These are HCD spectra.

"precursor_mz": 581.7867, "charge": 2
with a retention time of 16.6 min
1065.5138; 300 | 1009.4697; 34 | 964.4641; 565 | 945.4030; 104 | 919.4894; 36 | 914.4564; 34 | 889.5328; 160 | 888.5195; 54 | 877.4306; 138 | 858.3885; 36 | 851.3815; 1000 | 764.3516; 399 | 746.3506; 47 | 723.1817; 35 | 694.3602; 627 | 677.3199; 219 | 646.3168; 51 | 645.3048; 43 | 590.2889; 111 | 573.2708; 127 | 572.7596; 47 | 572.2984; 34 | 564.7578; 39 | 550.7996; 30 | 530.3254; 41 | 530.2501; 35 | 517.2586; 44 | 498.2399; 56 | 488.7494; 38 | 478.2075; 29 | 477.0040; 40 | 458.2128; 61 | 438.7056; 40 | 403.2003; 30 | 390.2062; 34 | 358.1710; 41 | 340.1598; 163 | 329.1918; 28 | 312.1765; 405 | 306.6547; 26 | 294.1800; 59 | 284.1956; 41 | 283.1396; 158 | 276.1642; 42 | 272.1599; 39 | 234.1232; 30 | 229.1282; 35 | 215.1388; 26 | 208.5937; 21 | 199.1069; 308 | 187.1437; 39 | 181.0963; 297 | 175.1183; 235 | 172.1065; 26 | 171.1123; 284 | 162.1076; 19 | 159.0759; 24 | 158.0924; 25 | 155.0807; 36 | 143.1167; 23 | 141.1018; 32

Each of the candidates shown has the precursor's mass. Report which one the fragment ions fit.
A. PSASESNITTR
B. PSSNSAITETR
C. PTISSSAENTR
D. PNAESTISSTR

Option: C; peptide: PTISSSAENTR. Matching b and y ions: 3 for A, 3 for B, 10 for C and 4 for D.

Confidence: 0.99
Peak assignments: y(1)-NH3 = 158.0924; int(SA) = 159.0759; a(2) = 171.1123; y(1) = 175.1183; b(2)-H2O = 181.0963; int(TI-CO) = 187.1437; b(2) = 199.1069; int(TI) = 215.1388; y(2) = 276.1642; a(3) = 284.1956; b(3)-H2O = 294.1800; y(3) = 390.2062; precursor-NH3++ = 573.2708; y(5) = 590.2889; y(6) = 677.3199; y(7) = 764.3516; y(8) = 851.3815; y(9) = 964.4641; y(10) = 1065.5138